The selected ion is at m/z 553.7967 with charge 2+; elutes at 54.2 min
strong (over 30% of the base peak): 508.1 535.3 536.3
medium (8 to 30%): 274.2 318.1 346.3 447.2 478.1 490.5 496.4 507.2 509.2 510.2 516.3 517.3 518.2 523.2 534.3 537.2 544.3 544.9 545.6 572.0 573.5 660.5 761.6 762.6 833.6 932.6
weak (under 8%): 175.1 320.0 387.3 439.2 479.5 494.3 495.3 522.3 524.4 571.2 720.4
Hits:
1) [Formyl]-AFVTSGELVR: 0.85
PTMs: formylation on the N-terminus
Error: +1.9 ppm
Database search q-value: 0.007
Observed mass: 1105.579 Da
Residues whose order the peaks leave open: A1-V3, G6-E7
Identified fragments:
175.1,y1
274.2,y2
346.3,b3
387.3,y3
447.2,b4
516.3,b5-H2O or y4
534.3,b5
544.9,prec-H2O++
573.5,y5
660.5,y6
720.4,b7
761.6,y7
762.6,y7 isotope
833.6,b8
932.6,b9

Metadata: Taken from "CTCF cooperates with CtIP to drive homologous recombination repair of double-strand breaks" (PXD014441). Species sampled: Homo sapiens. The sample: strain: HEK293T; material: cells; genotype: transient expression of SFB-tagged CTCF; treatment: untreated; dose: 0 Gy; extract: SFB tandem affinity pull-down (streptavidin, S-protein), in-gel trypsin digest. The enzyme used for digestion was trypsin. How were the spectra acquired? On Orbitrap Fusion Lumos, using CID. Fragment masses are of low resolution, good to about 0.5 m/z.